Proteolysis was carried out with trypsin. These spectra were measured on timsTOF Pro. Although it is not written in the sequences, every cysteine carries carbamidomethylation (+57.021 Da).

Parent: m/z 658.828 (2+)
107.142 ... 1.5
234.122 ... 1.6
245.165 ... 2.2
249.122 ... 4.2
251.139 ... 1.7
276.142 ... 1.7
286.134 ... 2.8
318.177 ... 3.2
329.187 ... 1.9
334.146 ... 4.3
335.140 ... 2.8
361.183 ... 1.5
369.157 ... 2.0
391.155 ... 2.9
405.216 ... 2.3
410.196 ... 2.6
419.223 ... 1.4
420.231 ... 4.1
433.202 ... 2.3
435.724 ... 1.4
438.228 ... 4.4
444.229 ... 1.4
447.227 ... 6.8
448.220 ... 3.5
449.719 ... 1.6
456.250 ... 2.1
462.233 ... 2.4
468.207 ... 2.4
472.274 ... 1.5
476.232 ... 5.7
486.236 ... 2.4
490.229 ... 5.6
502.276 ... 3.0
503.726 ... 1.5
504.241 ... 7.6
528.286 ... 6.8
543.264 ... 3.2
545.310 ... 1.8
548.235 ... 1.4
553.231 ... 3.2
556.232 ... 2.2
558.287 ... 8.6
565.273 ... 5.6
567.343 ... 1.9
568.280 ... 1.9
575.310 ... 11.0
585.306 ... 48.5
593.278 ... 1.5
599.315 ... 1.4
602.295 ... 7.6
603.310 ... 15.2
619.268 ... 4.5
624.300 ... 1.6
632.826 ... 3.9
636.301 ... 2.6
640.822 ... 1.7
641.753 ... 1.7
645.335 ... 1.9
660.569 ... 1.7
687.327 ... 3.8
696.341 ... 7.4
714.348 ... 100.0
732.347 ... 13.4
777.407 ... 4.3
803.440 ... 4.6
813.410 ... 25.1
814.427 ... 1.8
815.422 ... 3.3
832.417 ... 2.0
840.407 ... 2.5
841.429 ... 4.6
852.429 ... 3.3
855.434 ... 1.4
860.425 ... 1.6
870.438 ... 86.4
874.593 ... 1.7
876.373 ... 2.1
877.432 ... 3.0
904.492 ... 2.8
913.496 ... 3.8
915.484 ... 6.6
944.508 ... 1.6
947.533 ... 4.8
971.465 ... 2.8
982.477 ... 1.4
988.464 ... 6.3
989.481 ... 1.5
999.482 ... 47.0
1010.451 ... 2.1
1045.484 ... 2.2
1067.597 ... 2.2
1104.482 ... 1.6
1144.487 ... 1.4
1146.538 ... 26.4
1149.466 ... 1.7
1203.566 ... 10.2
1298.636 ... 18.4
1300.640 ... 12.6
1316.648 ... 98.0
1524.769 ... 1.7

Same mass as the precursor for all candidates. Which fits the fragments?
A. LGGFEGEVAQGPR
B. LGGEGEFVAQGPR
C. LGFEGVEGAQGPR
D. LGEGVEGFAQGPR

Candidate C. Matched ions (b and y): 10 for A, 8 for B, 19 for C and 9 for D.

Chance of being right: 99%
Peak annotations: 318.177 (b3) | 329.187 (y3) | 391.155 (internal GFEG) | 419.223 (a4) | 433.202 (internal FEGV) | 435.724 (y9++) | 447.227 (b4) | 486.236 (b5-H2O) | 504.241 (b5) | 528.286 (y5) | 565.273 (y11-NH3++) | 568.280 (y6-NH3) | 585.306 (y6) | 593.278 (y12-H2O++) | 602.295 (y12++) | 603.310 (b6) | 696.341 (y7-H2O) | 714.348 (y7) | 732.347 (b7) | 813.410 (y8) | 832.417 (a9) | 852.429 (y9-H2O) | 860.425 (b9) | 870.438 (y9) | 988.464 (b10) | 999.482 (y10) | 1045.484 (b11) | 1146.538 (y11) | 1203.566 (y12) | 1316.648 (parent)